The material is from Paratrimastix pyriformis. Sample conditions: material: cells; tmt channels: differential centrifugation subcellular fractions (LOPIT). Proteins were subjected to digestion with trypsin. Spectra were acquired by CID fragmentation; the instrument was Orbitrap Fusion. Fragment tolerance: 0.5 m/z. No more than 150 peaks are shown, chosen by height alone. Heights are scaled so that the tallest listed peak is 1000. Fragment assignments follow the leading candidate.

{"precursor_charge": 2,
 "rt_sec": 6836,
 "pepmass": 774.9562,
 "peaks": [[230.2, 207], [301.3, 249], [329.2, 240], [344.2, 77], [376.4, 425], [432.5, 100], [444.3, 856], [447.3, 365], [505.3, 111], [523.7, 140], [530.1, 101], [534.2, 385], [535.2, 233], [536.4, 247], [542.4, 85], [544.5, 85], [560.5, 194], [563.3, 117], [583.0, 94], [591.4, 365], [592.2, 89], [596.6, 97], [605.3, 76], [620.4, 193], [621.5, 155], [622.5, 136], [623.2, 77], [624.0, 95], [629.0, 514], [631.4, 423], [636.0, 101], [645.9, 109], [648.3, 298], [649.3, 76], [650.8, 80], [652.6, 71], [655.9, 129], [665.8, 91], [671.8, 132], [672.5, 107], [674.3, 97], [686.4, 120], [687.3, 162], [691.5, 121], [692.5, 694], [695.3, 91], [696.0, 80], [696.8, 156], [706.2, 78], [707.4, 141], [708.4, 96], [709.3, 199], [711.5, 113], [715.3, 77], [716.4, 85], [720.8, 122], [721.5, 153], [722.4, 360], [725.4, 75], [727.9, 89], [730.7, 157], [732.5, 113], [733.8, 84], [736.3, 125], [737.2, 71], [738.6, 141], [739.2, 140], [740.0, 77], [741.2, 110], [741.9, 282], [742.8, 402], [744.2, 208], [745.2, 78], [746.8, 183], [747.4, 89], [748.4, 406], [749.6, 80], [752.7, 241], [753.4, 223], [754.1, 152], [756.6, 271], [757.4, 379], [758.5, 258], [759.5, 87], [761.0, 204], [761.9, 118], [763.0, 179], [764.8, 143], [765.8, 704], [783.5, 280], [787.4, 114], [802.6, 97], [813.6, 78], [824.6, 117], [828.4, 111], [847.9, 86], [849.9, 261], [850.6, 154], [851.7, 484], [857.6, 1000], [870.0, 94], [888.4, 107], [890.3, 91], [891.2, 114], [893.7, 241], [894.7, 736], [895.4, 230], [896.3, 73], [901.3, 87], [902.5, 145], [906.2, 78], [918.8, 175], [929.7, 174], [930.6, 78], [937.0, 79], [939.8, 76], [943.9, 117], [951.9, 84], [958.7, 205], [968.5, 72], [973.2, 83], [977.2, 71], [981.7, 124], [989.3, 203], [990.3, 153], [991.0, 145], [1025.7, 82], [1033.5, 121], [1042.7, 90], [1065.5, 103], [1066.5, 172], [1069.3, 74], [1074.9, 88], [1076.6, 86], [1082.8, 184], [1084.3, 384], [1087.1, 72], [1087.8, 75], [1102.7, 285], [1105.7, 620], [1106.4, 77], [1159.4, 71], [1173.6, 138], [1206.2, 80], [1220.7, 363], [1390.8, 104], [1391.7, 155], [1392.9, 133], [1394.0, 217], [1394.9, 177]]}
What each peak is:
| m/z | ion |
|---|---|
| 376.4 | y1 +K[+229.1629] |
| 447.3 | y2 +A |
| 560.5 | y3 +L |
| 631.4 | y4 +A |
| 857.6 | y6 +PE |
| 958.7 | y7 +T |
| 1105.7 | y8 +F |
| 1220.7 | y9 +D |
| 329.2 | b1 +[+229.1629]-V |
| 444.3 | b2 +D |
| 591.4 | b3 +F |
| 692.5 | b4 +T |
| 1102.7 | b8 |
| 1173.6 | b9 +A |
| 1087.8 | y8-18 |
| 301.3 | a1 |
| 765.8 | precursor-18^2 |
| 592.2 | b3 isotope |
Peptide: [+229.1629]-VDFTPEALAK[+229.1629]
Reliability: confident
Modified residues: a TMT 6/10/11-plex tag on the N-terminus and a TMT 6/10/11-plex tag on K10
Mass error: +0.9 ppm
Explained intensity: 27%
Protein match: Conserved oligomeric Golgi complex subunit 4 (PAPYR_4903, A0ABQ8UP54)
Protein positions: 3539-3548